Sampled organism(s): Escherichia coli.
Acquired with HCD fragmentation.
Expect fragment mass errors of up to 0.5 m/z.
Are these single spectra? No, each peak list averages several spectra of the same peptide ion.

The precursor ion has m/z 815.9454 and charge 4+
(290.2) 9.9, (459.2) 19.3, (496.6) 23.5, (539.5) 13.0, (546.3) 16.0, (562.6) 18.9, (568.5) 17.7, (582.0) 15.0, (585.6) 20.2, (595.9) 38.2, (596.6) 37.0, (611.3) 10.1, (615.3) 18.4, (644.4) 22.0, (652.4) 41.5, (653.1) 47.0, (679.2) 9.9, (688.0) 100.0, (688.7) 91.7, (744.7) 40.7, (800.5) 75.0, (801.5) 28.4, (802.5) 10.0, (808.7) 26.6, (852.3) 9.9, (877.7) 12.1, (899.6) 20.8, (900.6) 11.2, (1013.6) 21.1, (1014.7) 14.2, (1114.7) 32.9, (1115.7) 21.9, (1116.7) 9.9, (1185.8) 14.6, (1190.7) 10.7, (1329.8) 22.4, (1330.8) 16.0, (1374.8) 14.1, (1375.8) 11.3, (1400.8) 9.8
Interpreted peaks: {"y2": 290.2, "y5": 644.4, "y7": 800.5, "y8": 899.6, "y9": 1013.6, "y10": 1114.7, "y11": 1185.8, "y13": 1329.8, "y14": 1400.8, "b11^2+": 546.3, "b12": 1190.7, "b12^2+": 595.9, "b13^2+": 652.4, "b14": 1374.8, "b14^2+": 688.0, "b15^2+": 744.7, "b16^2+": 808.7, "b16^3+": 539.5, "b17^2+": 852.3, "b17^3+": 568.5, "y7 isotope": 801.5, "y8 isotope": 900.6, "y9 isotope": 1014.7, "y10 isotope": 1115.7, "y13 isotope": 1330.8, "b14 isotope": 1375.8}
Peptide call: LGTAIDSAHPKVLALQSSAAGSATNVGVQILDR
ID confidence: high
PTMs: none; Matched intensity: 66%; Bonds covered: 16 of 32; Residues whose order the peaks leave open: L1-K11, S18-A19, G21-S22, G27-V28, Q29-L31, D32-R33